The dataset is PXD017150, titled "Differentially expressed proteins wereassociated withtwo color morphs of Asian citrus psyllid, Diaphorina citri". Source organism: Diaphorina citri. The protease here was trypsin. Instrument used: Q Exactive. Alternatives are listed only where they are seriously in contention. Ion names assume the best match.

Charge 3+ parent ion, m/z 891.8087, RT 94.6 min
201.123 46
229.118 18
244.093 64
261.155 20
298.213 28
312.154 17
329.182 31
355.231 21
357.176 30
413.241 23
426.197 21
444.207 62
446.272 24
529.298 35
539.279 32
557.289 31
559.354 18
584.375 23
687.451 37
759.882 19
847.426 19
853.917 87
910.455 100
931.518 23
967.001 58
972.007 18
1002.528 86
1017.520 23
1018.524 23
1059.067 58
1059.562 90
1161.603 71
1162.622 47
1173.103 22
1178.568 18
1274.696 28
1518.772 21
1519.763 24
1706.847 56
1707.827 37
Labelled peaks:
446.272 → y4
559.354 → y5
687.451 → y6
931.518 → y8
1161.603 → y10
1274.696 → y11
1518.772 → y13
759.882 → y13++
1706.847 → y15
853.917 → y15++
910.455 → y16++
967.001 → y17++
1002.528 → y18++
1059.067 → y19++
1173.103 → y21++
201.123 → b2
329.182 → b3
444.207 → b4
557.289 → b5
312.154 → b3-NH3
426.197 → b4-H2O
539.279 → b5-H2O
529.298 → a5
229.118 → int DI
244.093 → int QD
298.213 → int IIA
355.231 → int AILG
357.176 → int LQD
413.241 → int DIIA
1059.562 → y19++ 13C
1519.763 → y13 13C
Proposed sequence: SLQDIIAILGMDELSE[Methyl]EDKLTVAR 0.80
Neutral mass: 2672.404 Da